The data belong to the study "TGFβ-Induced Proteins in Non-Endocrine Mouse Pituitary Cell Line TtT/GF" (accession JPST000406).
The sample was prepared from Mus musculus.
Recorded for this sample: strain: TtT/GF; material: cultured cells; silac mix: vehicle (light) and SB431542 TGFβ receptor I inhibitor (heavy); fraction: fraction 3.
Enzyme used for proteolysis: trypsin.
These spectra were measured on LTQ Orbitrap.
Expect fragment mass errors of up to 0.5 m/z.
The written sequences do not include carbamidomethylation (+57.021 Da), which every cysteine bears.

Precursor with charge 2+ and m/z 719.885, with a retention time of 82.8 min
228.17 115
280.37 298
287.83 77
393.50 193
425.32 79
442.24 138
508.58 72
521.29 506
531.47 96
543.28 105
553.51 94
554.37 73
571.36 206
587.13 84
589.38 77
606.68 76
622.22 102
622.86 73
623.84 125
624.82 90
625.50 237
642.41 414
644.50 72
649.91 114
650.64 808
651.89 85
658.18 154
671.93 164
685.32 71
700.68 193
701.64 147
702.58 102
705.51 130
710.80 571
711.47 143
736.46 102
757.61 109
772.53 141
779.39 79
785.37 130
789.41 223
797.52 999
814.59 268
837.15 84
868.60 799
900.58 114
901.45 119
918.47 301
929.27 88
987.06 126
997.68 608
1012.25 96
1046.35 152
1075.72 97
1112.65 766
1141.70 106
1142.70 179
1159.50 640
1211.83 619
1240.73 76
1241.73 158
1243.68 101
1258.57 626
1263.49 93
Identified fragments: 280.37 (y2+), 393.50 (y3+), 521.29 (y4+), 650.64 (y5+), 797.52 (y6+), 868.60 (y7+), 997.68 (y8+), 1112.65 (y9+), 1211.83 (y10+), 606.68 (y10++), 228.17 (b2+), 442.24 (b4+), 571.36 (b5+), 642.41 (b6+), 789.41 (b7+), 918.47 (b8+), 1159.50 (b10+), 1258.57 (b11+), 779.39 (y6-H2O+), 425.32 (b4-NH3+), 553.51 (b5-H2O+), 625.50 (b6-NH3+), 772.53 (b7-NH3+), 900.58 (b8-H2O+), 901.45 (b8-NH3+), 1141.70 (b10-H2O+), 1142.70 (b10-NH3+), 1240.73 (b11-H2O+), 1241.73 (b11-NH3+), 543.28 (a5+), 710.80 (precursor-H2O++)
Ranking:
#1 LNVDEAFEQLVR(+6) [0.99]
Formula: C57[13C]6H101N17O21 | Cleavages seen: 10 of 11 | Protein match: Ras-related protein R-Ras (Rras, P10833) | Protein positions: 177-188 | Residues the ladder does not order: L1-N2